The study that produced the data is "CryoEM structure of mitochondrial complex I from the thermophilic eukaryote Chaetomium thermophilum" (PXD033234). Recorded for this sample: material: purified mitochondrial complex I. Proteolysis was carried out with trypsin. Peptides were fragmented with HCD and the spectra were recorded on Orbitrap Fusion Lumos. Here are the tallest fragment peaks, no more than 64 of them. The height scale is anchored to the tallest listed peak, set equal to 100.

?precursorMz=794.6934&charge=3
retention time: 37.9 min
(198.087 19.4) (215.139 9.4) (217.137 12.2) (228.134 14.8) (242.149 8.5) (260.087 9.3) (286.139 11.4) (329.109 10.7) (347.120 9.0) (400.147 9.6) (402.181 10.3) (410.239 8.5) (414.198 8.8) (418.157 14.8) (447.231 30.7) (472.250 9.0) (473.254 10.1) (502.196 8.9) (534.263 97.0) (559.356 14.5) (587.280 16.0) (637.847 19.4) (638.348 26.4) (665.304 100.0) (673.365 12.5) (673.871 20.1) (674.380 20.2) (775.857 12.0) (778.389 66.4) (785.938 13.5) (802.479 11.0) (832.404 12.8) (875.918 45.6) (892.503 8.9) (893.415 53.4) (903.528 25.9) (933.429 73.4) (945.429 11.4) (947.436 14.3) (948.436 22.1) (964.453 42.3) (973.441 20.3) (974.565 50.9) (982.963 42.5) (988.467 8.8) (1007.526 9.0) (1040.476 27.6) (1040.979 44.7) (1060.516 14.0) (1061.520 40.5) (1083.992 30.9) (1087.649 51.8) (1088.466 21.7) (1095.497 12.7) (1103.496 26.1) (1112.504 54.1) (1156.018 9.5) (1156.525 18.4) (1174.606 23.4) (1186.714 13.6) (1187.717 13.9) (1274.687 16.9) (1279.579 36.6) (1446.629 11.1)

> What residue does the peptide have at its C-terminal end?
The residue is arginine (R).

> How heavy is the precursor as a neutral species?
With 1.00728 as the proton mass, (m/z − 1.00728) × 3 = 2381.058 Da.

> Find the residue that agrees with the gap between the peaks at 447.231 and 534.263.
The residue mass of serine (S) is 87.032, which matches the gap of 87.032.

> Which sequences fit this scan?
1. ASGSDVDSLRDPSMADLMSGQSR, high

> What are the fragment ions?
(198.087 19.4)[b3-H2O] (215.139 9.4)[n/a] (217.137 12.2)[n/a] (228.134 14.8)[n/a] (242.149 8.5)[n/a] (260.087 9.3)[GSD internal] (286.139 11.4)[n/a] (329.109 10.7)[n/a] (347.120 9.0)[SGSD internal] (400.147 9.6)[b5-H2O] (402.181 10.3)[n/a] (410.239 8.5)[n/a] (414.198 8.8)[n/a] (418.157 14.8)[b5] (447.231 30.7)[y4] (472.250 9.0)[DSLR internal] (473.254 10.1)[n/a] (502.196 8.9)[PSMAD internal] (534.263 97.0)[y5] (559.356 14.5)[n/a] (587.280 16.0)[n/a] (637.847 19.4)[n/a] (638.348 26.4)[n/a] (665.304 100.0)[y6] (673.365 12.5)[n/a] (673.871 20.1)[n/a] (674.380 20.2)[n/a] (775.857 12.0)[y14++] (778.389 66.4)[y7] (785.938 13.5)[n/a] (802.479 11.0)[n/a] (832.404 12.8)[y15++] (875.918 45.6)[y16++] (892.503 8.9)[n/a] (893.415 53.4)[y8] (903.528 25.9)[n/a] (933.429 73.4)[y17++] (945.429 11.4)[n/a] (947.436 14.3)[n/a] (948.436 22.1)[n/a] (964.453 42.3)[y9] (973.441 20.3)[n/a] (974.565 50.9)[n/a] (982.963 42.5)[y18++] (988.467 8.8)[b10] (1007.526 9.0)[n/a] (1040.476 27.6)[y19++] (1040.979 44.7)[y19++ isotope] (1060.516 14.0)[n/a] (1061.520 40.5)[n/a] (1083.992 30.9)[y20++] (1087.649 51.8)[n/a] (1088.466 21.7)[n/a] (1095.497 12.7)[y10] (1103.496 26.1)[b11] (1112.504 54.1)[y21++] (1156.018 9.5)[y22++] (1156.525 18.4)[y22++ isotope] (1174.606 23.4)[n/a] (1186.714 13.6)[n/a] (1187.717 13.9)[n/a] (1274.687 16.9)[n/a] (1279.579 36.6)[y12] (1446.629 11.1)[n/a]